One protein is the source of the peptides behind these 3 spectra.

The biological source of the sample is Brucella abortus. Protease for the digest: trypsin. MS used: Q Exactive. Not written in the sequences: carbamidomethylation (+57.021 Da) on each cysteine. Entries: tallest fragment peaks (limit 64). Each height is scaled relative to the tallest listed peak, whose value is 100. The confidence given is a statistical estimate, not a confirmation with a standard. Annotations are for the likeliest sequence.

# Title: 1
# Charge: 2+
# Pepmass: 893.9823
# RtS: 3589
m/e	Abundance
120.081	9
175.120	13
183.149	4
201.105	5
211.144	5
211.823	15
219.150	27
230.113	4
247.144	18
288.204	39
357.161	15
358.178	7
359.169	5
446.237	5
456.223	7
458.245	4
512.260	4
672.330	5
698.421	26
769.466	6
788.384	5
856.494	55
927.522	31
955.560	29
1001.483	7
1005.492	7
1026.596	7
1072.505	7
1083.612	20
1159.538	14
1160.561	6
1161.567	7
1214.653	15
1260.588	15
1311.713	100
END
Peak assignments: 175.120 y1, 288.204 y2, 698.421 y6, 769.466 y7, 856.494 y8, 955.560 y9, 1083.612 y10, 1214.653 y11, 1311.713 y12, 247.144 b2, 458.245 b5-H2O, 1001.483 b10-NH3, 1072.505 b11-NH3, 219.150 a2, 230.113 internal AGT, 357.161 internal PMQ, 120.081 Imm-F
Peptide: FVAGTPMQVSAPVVDLR
Match probability: 0.99
Next best: -

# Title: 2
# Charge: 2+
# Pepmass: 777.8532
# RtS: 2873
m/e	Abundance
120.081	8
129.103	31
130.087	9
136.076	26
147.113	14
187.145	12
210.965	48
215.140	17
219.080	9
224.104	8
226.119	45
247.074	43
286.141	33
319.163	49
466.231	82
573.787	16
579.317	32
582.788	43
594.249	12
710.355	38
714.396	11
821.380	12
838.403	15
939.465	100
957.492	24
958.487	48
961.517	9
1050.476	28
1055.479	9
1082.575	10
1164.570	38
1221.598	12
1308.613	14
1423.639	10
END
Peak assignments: 147.113 y1, 319.163 y3, 466.231 y4, 579.317 y5, 710.355 y6, 838.403 y7, 939.465 y8, 1164.570 y10, 582.788 y10++, 1221.598 y11, 1308.613 y12, 1423.639 y13, 247.074 b2, 129.103 y1-H2O, 130.087 y1-NH3, 821.380 y7-NH3, 1050.476 y9-NH3, 573.787 y10-H2O++, 219.080 a2, 226.119 internal PQ, 120.081 Imm-F
Peptide: MDSGPQTQMIFGDK
Match probability: 0.99
Next best: -

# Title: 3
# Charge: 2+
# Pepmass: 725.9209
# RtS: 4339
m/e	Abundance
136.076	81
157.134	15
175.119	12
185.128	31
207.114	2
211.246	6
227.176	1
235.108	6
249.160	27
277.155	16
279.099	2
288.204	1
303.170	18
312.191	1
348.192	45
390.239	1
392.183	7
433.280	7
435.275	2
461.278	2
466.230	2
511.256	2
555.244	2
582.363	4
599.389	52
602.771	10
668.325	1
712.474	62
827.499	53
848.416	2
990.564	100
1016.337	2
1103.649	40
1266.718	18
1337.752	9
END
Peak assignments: 175.119 y1, 288.204 y2, 599.389 y5, 712.474 y6, 827.499 y7, 990.564 y8, 1103.649 y9, 1266.718 y10, 1337.752 y11, 185.128 b2, 348.192 b3, 461.278 b4, 582.363 y5-NH3, 157.134 a2, 433.280 a4, 207.114 internal AY-CO, 227.176 internal LI, 235.108 internal AY, 249.160 internal YL-CO, 277.155 internal YL, 279.099 internal YD, 312.191 internal LPT, 392.183 internal LYD, 511.256 internal AYLY, 555.244 internal YLYD, 136.076 Imm-Y
Peptide: IAYLYDLPTLIR
Match probability: 0.99
Next best: -

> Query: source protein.
NLP/P60 family protein (BruAb1_2152, Q57A87).

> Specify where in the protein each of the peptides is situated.
FVAGTPMQVSAPVVDLR (33-49), MDSGPQTQMIFGDK (54-67), IAYLYDLPTLIR (277-288).

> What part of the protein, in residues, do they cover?
That is 43 of 290 residues, so 15%.